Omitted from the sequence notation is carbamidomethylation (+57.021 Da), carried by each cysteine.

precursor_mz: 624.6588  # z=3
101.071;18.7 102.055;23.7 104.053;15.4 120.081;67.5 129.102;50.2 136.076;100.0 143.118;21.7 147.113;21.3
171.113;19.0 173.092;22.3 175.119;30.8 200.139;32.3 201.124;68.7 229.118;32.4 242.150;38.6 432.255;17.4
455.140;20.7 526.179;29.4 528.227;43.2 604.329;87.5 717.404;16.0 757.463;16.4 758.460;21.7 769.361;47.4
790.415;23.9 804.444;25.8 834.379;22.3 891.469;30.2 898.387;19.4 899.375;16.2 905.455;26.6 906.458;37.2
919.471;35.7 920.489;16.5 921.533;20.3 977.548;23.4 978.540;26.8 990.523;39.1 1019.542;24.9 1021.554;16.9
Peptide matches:
* IQPVTDDIADSLGLDTAK [90%]
Formula: C80H134N20O31; Precursor mass error: +1.2 ppm; Matched intensity: 41%; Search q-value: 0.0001; Residues whose order the peaks leave open: I1-Q2, P3-D7, G13-A17
Annotated peaks:
y6	604.329
y2-17	201.124
y1-18	129.102
b7	769.361
int PVTDD	528.227
y10	990.523
b2	242.150
y9	919.471
y2-18	200.139
y8	804.444
y1	147.113
imm. Q	101.071
y7	717.404

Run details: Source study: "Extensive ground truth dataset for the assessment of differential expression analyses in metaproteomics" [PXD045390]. Enzymatic digestion was performed using trypsin. Recorded with HCD fragmentation (instrument: Orbitrap Exploris 480).